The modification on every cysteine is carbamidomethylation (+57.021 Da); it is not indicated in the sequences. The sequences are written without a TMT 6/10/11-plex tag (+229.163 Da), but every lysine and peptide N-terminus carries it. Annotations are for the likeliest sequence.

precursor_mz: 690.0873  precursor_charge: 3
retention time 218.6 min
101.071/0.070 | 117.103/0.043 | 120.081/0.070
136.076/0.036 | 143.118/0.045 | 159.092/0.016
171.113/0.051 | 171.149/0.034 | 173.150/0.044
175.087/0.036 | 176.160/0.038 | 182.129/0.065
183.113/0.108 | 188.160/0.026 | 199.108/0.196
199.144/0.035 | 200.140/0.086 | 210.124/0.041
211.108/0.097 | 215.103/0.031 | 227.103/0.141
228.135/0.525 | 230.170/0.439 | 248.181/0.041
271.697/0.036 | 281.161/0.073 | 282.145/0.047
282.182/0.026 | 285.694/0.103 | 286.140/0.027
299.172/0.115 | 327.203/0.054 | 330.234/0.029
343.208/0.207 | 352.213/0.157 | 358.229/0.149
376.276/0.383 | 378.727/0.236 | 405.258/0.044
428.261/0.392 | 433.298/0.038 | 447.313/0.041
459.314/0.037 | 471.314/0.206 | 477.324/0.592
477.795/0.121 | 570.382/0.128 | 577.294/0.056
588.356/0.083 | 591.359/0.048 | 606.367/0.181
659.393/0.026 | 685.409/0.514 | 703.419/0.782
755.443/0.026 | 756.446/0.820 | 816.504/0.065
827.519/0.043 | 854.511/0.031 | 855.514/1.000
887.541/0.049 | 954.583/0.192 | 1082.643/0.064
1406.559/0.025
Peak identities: 376.28 y(1) +K; 477.32 y(2) +T; 606.37 y(3) +E; 703.42 y(4) +P; 352.21 y(4) 2+; 816.50 y(5) +L; 887.54 y(6) +A; 358.23 b(1) +Q; 471.31 b(2) +L; 570.38 b(3) +V; 685.41 b(4) +D; 756.45 b(5) +A; 855.51 b(6) +V; 954.58 b(7) +V; 1082.64 b(8) +Q; 459.31 y(2)-H2O; 588.36 y(3)-H2O; 343.21 y(4)-H2O 2+; 330.23 a(1); 827.52 a(6); 143.12 internal AV-CO; 171.11 internal AV; 171.15 internal VV-CO; 199.11 internal PE-CO; 199.14 internal VV; 200.14 internal VQ-CO; 215.10 internal VD; 227.10 internal PE; 228.14 internal VQ; 282.18 internal ALP; 286.14 internal VDA; 299.17 internal QVA; 327.20 internal VVQ; 101.07 Q immonium; 230.17 intact tag
First choice: QLVDAVVQVALPETK
Assignment confidence: 0.99
Theoretical neutral mass: 2067.2345 Da
Share of listed intensity explained: 79%
Bond coverage: 14 of 14
Measured neutral mass: 2067.240 Da
Order not shown by the fragments: none

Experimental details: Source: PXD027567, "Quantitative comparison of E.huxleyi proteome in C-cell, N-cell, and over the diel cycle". Sample organism: Emiliania huxleyi. The digestion used trypsin. Fragmentation by HCD; spectra measured on Q Exactive HF.